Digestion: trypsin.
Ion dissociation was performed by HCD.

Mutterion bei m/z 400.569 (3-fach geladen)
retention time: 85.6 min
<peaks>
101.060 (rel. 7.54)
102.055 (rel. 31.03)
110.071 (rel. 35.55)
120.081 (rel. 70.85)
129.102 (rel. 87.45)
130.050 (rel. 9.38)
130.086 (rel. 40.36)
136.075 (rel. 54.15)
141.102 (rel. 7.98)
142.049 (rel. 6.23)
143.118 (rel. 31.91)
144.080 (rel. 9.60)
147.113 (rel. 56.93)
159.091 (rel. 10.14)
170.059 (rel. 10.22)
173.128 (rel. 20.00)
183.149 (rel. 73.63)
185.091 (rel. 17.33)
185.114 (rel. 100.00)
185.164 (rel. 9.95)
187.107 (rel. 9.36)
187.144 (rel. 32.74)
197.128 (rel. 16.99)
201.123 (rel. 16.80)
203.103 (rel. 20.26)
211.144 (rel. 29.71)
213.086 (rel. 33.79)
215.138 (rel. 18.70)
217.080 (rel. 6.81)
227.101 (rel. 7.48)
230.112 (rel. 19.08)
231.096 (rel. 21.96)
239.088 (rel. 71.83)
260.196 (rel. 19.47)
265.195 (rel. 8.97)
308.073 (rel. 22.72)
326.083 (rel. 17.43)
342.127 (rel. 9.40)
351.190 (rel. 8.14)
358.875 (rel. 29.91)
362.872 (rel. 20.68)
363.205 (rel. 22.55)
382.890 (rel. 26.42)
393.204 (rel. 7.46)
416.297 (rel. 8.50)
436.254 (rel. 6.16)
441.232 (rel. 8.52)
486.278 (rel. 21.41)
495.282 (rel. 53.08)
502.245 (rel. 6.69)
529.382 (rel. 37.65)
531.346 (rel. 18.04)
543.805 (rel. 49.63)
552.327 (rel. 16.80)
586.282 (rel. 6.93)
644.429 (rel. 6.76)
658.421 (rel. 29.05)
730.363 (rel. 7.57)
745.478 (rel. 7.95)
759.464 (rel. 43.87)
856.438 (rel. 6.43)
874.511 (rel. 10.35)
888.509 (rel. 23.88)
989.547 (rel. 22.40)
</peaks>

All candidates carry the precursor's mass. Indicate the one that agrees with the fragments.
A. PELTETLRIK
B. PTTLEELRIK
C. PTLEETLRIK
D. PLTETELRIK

D, peptide PLTETELRIK. Per candidate, the matched b and y ions number 8 for A, 6 for B, 8 for C and 12 for D.

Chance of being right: 99%
Annotated peaks:
- immonium E, 102.055
- y1-H2O, 129.102
- y1-NH3, 130.086
- y1, 147.113
- a2, 183.149
- b2, 211.144
- y2, 260.196
- y4++, 265.195
- y3, 416.297
- y7-NH3++, 436.254
- b4, 441.232
- y8-H2O++, 486.278
- y8++, 495.282
- y4, 529.382
- y5, 658.421
- y6, 759.464
- y7, 888.509
- y8, 989.547